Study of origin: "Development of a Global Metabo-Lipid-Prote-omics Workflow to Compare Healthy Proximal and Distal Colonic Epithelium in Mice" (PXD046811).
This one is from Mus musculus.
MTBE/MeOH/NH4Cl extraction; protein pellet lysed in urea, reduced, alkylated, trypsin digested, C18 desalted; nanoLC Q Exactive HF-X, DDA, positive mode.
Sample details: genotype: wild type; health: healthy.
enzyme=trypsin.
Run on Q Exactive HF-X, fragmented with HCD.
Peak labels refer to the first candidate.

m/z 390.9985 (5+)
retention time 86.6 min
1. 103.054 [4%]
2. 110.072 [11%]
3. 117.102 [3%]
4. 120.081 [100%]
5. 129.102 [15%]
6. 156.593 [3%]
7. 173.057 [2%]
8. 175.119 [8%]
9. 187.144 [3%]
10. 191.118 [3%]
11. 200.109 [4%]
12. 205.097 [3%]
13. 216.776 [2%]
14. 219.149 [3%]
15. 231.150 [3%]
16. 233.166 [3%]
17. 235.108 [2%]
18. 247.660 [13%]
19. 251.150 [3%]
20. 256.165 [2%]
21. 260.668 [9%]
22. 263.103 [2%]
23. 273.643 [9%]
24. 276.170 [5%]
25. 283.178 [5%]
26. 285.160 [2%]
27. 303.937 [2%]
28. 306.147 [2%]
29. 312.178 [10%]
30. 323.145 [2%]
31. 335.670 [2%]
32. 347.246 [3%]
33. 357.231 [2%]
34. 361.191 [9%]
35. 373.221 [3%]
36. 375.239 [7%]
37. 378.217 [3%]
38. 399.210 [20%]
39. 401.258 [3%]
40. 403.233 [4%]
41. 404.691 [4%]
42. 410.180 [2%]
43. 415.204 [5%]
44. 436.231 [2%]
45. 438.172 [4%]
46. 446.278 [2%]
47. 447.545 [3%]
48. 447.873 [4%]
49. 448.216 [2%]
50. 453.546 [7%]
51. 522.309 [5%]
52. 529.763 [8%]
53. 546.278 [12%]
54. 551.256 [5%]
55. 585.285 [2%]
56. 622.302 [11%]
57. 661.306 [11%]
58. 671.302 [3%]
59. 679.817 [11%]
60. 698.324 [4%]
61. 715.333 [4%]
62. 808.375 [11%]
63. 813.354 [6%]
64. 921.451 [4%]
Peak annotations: 175.119 is y1 | 312.178 is y2 | 156.593 is y2(2+) | 399.210 is y3 | 200.109 is y3(2+) | 546.278 is y4 | 273.643 is y4(2+) | 661.306 is y5 | 808.375 is y6 | 404.691 is y6(2+) | 921.451 is y7 | 529.763 is y8(2+) | 622.302 is y10(2+) | 415.204 is y10(3+) | 679.817 is y11(2+) | 453.546 is y11(3+) | 715.333 is y12(2+) | 276.170 is b2 | 375.239 is b3 | 522.309 is b4 | 585.285 is y9-NH3(2+) | 671.302 is y11-NH3(2+) | 357.231 is b3-H2O | 347.246 is a3 | 173.057 is int. N(+0.98)G | 235.108 is int. FS | 251.150 is int. HL | 263.103 is int. FD | 323.145 is int. GQH | 436.231 is int. GQHL | 438.172 is int. N(+0.98)GQH | 446.278 is int. KVFA | 110.072 is imm H | 120.081 is imm F
Match: FKVFAN(+0.98)GQHLFDFSHR, probability 0.98
Molecular formula: C92H127N25O23
Share of listed intensity explained: 70%
Bonds covered: 13 of 15
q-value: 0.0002
From protein: Galectin-4 (Lgals4, Q8K419)
Species: Mus musculus